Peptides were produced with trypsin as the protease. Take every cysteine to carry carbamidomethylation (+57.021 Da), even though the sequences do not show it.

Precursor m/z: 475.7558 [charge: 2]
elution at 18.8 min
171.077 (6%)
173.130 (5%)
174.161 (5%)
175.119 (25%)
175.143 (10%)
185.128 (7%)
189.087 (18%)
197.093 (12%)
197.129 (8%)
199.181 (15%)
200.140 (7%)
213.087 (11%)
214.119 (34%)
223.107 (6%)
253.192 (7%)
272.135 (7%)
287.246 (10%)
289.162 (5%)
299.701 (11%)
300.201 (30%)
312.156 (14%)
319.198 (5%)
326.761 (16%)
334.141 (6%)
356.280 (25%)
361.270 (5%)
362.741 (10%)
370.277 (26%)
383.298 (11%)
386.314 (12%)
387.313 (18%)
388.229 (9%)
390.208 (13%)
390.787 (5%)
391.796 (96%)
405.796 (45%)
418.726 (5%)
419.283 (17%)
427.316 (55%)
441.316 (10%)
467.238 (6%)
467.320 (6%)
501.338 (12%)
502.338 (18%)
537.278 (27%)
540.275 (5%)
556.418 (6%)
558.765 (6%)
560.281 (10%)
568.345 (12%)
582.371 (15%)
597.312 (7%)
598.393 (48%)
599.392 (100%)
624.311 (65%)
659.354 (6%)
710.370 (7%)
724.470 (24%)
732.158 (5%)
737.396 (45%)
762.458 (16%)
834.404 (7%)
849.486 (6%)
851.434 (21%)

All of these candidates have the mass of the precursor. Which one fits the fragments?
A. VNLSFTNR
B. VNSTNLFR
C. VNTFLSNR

Option A. b and y ions matched to peaks: 8 for A, 4 for B and 5 for C.

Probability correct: 0.99
Marked peaks:
mz,ion
175.119,y1
289.162,y2
390.208,y3
537.278,y4
624.311,y5
737.396,y6
851.434,y7
214.119,b2
272.135,y2-NH3
834.404,y7-NH3
197.093,b2-NH3
467.238,p-NH3++